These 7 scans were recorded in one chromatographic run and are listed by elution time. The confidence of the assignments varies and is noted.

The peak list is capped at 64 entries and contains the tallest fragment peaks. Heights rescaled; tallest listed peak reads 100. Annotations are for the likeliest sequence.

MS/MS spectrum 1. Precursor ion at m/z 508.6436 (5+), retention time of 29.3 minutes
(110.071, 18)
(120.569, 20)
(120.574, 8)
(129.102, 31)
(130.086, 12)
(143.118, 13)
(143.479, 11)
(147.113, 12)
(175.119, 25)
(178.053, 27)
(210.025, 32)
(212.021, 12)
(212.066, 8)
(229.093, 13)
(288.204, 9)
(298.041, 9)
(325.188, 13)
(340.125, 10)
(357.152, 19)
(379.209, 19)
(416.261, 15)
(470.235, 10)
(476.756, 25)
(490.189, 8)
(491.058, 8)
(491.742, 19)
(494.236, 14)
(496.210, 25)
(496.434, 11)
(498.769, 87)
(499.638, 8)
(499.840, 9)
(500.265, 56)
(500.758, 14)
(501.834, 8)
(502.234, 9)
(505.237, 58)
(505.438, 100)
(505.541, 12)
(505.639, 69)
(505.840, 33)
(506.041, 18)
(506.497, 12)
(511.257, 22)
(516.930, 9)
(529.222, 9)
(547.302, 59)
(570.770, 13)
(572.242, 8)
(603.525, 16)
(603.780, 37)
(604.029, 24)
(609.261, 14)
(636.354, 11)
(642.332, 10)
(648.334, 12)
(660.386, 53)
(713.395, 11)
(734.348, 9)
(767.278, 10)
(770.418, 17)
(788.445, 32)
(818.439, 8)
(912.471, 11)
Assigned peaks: {"y(1) +K": 147.113, "y(7)": 770.418, "y(12)++": 642.332, "y(14)+++ +QH": 516.930, "b(8)++": 496.210, "b(12)+++": 505.541, "b(13)+++ +A": 529.222, "y(1)-H2O": 129.102, "y(1)-NH3": 130.086, "prec-NH3^5": 505.237, "imm(H)": 110.071, "prec-NH3^5 13C": 505.438, "prec-NH3^5 13C2": 505.639, "prec-NH3^5 13C3": 505.840}
Best candidate: KMEESRDDQHEEAALSAAH[+57.0215]LSK
Chance of being right: 0.20
Lower-ranked matches: KMEESRDDQHE[+57.0215]EAALSAAHLSK (0.05); KMEESRDDQHEE[+57.0215]AALSAAHLSK (0.05)

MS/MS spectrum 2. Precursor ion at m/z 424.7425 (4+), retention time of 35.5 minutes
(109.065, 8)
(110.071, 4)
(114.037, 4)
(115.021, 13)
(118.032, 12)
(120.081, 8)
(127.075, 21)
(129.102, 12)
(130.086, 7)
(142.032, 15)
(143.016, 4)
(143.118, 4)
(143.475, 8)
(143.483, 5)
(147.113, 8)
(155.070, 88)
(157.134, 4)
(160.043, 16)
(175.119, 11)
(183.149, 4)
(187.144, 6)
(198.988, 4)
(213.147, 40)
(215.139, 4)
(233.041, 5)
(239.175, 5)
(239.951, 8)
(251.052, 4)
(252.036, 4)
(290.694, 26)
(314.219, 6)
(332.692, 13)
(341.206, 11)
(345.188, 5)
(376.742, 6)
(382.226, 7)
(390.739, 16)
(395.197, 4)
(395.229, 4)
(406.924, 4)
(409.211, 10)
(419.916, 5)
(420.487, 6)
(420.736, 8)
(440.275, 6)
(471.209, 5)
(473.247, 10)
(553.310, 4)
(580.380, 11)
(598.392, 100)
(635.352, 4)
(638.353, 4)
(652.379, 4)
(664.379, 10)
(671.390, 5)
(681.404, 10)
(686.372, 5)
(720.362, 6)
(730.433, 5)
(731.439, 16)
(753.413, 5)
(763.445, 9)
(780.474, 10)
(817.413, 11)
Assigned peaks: {"y(1) +K": 147.113, "y(3) +M[+15.9949]T": 395.197, "y(6) +ET[-18.0106]I": 720.362, "y(7) +P": 817.413, "y(7)++": 409.211, "b(6)": 681.404, "b(6)++": 341.206, "b(7) +V": 780.474, "b(7)++": 390.739, "b(8)++ +V": 440.275, "y(1)-H2O": 129.102, "y(1)-NH3": 130.086, "y(7)-CH4SO": 753.413, "b(6)-NH3": 664.379, "b(6)-NH3++": 332.692, "b(7)-NH3": 763.445, "b(7)-NH3++": 382.226, "prec-NH3++++": 420.487, "prec-NH3++++ 13C": 420.736}
Best candidate: KIRPADVVPET[-18.0106]IM[+15.9949]TK
Chance of being right: 0.25
Lower-ranked matches: KIRPADVVPE[-18.0106]TIM[+15.9949]TK (0.10)

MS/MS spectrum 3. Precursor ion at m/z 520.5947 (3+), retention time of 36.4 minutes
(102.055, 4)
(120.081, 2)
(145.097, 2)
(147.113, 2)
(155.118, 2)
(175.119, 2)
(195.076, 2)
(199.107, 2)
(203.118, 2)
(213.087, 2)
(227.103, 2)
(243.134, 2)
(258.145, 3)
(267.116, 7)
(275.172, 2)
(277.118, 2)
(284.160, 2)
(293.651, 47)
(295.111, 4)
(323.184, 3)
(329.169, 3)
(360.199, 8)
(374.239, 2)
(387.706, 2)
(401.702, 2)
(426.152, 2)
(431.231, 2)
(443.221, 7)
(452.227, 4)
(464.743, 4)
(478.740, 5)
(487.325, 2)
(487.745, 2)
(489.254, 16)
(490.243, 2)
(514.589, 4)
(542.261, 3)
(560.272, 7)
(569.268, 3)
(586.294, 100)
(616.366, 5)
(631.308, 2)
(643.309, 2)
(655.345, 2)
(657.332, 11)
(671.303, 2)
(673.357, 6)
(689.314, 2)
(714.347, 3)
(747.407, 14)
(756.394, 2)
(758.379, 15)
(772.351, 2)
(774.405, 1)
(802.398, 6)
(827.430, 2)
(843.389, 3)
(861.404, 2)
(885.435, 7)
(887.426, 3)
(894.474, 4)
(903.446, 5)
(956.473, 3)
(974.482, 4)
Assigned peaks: {"y(1) +R": 175.119, "y(3) +NA": 360.199, "y(5) +PE": 586.294, "y(5)++": 293.651, "y(6) +A": 657.332, "y(6)++": 329.169, "y(7) +T": 758.379, "y(8) +E": 887.426, "b(2) +[+26.0157]-EK": 284.160, "b(3) +F": 431.231, "b(4) +E": 560.272, "b(5) +I": 673.357, "b(6) +E": 802.398, "b(6)++": 401.702, "b(7) +T": 903.446, "b(7)++": 452.227, "b(8) +A": 974.482, "b(8)++": 487.745, "y(5)-NH3": 569.268, "b(4)-H2O": 542.261, "b(5)-H2O": 655.345, "b(7)-H2O": 885.435, "b(7)-H2O++": 443.221, "b(8)-H2O": 956.473, "b(8)-H2O++": 478.740, "a(6)": 774.405, "prec-H2O+++": 514.589, "internal PE-CO": 199.107, "internal PE": 227.103, "internal EI": 243.134, "internal FE": 277.118, "imm(E)": 102.055, "imm(F)": 120.081}
Best candidate: [+26.0157]-EKFEIETAPENAR
Chance of being right: 0.75

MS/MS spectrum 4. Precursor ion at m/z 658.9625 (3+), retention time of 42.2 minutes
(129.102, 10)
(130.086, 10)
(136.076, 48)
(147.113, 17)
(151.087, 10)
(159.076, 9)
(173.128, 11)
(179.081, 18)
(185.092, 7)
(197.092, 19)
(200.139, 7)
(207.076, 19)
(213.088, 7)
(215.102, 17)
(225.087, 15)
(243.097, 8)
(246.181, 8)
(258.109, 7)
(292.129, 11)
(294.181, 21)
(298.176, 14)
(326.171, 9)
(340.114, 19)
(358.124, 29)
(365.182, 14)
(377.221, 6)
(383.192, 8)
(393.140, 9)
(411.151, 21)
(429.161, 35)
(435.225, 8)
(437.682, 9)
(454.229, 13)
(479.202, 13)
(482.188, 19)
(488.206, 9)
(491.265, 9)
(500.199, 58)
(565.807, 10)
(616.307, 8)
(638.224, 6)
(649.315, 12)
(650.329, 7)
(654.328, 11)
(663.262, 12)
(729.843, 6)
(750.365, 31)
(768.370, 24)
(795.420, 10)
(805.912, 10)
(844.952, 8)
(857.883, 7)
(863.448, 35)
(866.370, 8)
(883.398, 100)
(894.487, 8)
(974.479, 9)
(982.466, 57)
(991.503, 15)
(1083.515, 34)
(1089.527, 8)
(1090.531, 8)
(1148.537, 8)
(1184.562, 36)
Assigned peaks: {"y(1) +K": 147.113, "y(2) +V": 246.181, "y(3) +M": 377.221, "y(4) +N": 491.265, "y(5) +Y": 654.328, "y(6) +N": 768.370, "y(7) +D": 883.398, "y(8) +V": 982.466, "y(9) +T": 1083.515, "y(10) +T": 1184.562, "b(2) +[+42.0106]-EA": 243.097, "b(3) +D": 358.124, "b(4) +A": 429.161, "b(5) +A": 500.199, "b(6) +Y": 663.262, "y(1)-H2O": 129.102, "y(1)-NH3": 130.086, "y(7)-NH3": 866.370, "y(15)-H2O++": 857.883, "b(2)-H2O": 225.087, "b(3)-H2O": 340.114, "b(4)-H2O": 411.151, "b(5)-H2O": 482.188, "a(2)": 215.102, "internal ADA": 258.109, "internal YQ": 292.129, "internal DNY": 393.140, "imm(Y)": 136.076}
Best candidate: [+42.0106]-EADAAYQTTVDNYNMVK
Chance of being right: 0.75

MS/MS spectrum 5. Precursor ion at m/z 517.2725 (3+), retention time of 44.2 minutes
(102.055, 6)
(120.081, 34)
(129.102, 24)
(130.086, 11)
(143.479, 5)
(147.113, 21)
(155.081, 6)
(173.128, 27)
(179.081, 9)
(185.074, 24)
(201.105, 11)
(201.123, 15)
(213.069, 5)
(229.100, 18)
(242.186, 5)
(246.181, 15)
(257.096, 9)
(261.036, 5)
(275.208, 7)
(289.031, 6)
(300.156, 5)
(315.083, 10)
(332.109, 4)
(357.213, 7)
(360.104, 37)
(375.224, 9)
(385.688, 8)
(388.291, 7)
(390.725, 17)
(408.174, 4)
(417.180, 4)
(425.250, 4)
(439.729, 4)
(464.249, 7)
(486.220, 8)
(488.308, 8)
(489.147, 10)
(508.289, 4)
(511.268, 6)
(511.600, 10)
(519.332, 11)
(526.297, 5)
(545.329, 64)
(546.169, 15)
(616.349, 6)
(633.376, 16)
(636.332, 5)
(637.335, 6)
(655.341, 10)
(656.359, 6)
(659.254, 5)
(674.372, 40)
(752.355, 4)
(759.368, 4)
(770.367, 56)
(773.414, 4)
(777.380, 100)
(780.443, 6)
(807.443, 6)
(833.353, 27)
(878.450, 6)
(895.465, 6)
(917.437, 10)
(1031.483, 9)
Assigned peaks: {"y(1) +K": 147.113, "y(2) +K": 275.208, "y(3) +L": 388.291, "y(4) +M": 519.332, "y(5) +N": 633.376, "y(6) +F": 780.443, "y(6)++": 390.725, "y(7) +D": 895.465, "b(3) +[+26.0157]-ERI": 425.250, "b(4) +T": 526.297, "b(5) +E": 655.341, "b(6) +D": 770.367, "b(6)++": 385.688, "b(7) +F": 917.437, "b(8) +N": 1031.483, "y(1)-H2O": 129.102, "y(1)-NH3": 130.086, "y(5)-NH3": 616.349, "y(7)-NH3": 878.450, "y(7)-NH3++": 439.729, "b(4)-H2O": 508.289, "b(5)-H2O": 637.335, "b(6)-H2O": 752.355, "prec-H2O+++": 511.268, "prec-NH3+++": 511.600, "imm(E)": 102.055, "imm(F)": 120.081}
Best candidate: [+26.0157]-ERITEDFNMLKK
Chance of being right: 0.60

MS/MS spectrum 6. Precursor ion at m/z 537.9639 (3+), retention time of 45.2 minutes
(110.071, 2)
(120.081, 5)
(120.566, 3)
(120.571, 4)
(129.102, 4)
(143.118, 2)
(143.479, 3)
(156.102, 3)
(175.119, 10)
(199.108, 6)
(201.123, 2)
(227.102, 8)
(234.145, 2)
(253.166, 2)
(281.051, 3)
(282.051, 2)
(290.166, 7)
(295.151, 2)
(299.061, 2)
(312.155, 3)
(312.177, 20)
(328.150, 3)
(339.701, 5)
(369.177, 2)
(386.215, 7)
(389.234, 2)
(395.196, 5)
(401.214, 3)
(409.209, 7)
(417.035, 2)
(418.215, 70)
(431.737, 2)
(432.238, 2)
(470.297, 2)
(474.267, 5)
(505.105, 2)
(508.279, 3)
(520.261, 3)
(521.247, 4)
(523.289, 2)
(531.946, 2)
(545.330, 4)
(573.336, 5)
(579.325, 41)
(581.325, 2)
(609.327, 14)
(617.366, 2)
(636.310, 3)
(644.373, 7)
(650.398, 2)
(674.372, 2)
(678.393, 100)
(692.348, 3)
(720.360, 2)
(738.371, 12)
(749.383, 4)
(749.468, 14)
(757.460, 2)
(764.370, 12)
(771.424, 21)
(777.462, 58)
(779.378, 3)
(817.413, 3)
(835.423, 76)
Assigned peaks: {"y(3) +M[+15.9949]TK": 395.196, "y(4) +I": 508.279, "y(5) +T": 609.327, "y(6) +E": 738.371, "y(7) +P": 835.423, "y(7)++": 418.215, "b(5)": 579.325, "b(5)++": 290.166, "b(6) +V": 678.393, "b(6)++": 339.701, "b(7) +V": 777.462, "b(7)++": 389.234, "y(1)-H2O": 129.102, "y(5)-CH4SO": 545.330, "y(6)-CH4SO": 674.372, "y(6)-H2O": 720.360, "y(7)-CH4SO": 771.424, "y(7)-H2O": 817.413, "y(7)-CH4SO++": 386.215, "y(7)-H2O++": 409.209, "a(6)": 650.398, "a(7)": 749.468, "internal PE-CO": 199.108, "internal PE": 227.102, "internal PET": 328.150}
Best candidate: [+26.0157]-IRPADVVPETIM[+15.9949]TK
Chance of being right: 0.45

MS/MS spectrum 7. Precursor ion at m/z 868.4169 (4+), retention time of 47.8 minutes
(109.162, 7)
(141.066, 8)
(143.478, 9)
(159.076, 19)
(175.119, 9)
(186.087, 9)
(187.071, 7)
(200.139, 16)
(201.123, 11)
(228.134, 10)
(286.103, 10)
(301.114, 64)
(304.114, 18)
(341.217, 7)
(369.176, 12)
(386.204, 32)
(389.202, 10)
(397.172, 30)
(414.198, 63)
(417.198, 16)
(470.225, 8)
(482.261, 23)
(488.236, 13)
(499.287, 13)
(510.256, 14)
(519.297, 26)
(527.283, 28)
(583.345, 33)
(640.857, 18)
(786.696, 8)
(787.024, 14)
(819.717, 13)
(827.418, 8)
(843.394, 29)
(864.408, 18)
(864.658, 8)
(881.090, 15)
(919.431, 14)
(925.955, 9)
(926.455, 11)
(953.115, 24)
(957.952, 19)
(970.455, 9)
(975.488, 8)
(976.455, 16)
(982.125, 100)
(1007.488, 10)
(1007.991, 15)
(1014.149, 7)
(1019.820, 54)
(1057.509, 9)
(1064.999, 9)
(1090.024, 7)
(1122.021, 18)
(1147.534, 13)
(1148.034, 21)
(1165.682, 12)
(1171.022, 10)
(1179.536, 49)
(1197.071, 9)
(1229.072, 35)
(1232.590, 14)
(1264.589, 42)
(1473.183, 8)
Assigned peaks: {"y(1) +R": 175.119, "y(10)++": 519.297, "y(11) +K": 1165.682, "y(11)++": 583.345, "y(12)++ +D": 640.857, "y(15)++ +EED": 827.418, "y(17)++ +NM[+15.9949]": 957.952, "y(18)++ +V": 1007.488, "y(19)++ +D": 1064.999, "y(20)++ +N": 1122.021, "y(21)++ +D": 1179.536, "y(21)+++": 786.696, "y(22)++ +V": 1229.072, "y(22)+++": 819.717, "y(23)++ +A": 1264.589, "y(23)+++": 843.394, "y(24)+++ +I": 881.090, "y(25)+++ +D": 919.431, "y(26)+++ +T": 953.115, "y(27)+++ +S": 982.125, "y(28)+++ +I": 1019.820, "y(29)+++ +L": 1057.509, "b(2) +NA": 186.087, "b(3) +N[+0.9840]": 301.114, "b(4) +L": 414.198, "b(5) +I": 527.283, "y(17)-CH4SO++": 925.955, "y(18)-CH4SO++": 975.488, "y(20)-CH4SO++": 1090.024, "y(21)-CH4SO++": 1147.534, "y(21)-NH3++": 1171.022, "y(22)-CH4SO++": 1197.071, "y(23)-CH4SO++": 1232.590, "b(4)-NH3": 397.172, "b(5)-NH3": 510.256, "b(9)-NH3": 926.455, "a(4)": 386.204, "a(5)": 499.287, "internal AN[+0.9840]-CO": 159.076, "internal AN[+0.9840]": 187.071, "internal IS": 201.123, "internal STD-H2O": 286.103, "internal STD": 304.114, "internal ISTD": 417.198, "y(21)+++ 13C": 787.024, "y(18)++ 13C": 1007.991, "y(21)-CH4SO++ 13C": 1148.034}
Best candidate: NAN[+0.9840]LISTDIAVDNDVNM[+15.9949]EEDDKPGPSRPATVR
Chance of being right: 0.70
Lower-ranked matches: N[+0.9840]ANLISTDIAVDNDVNM[+15.9949]EEDDKPGPSRPATVR (0.30)

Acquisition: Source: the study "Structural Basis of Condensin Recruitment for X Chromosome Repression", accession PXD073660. Derived from Caenorhabditis elegans. Proteins were subjected to digestion with trypsin. The mass spectrometer was Orbitrap Ascend.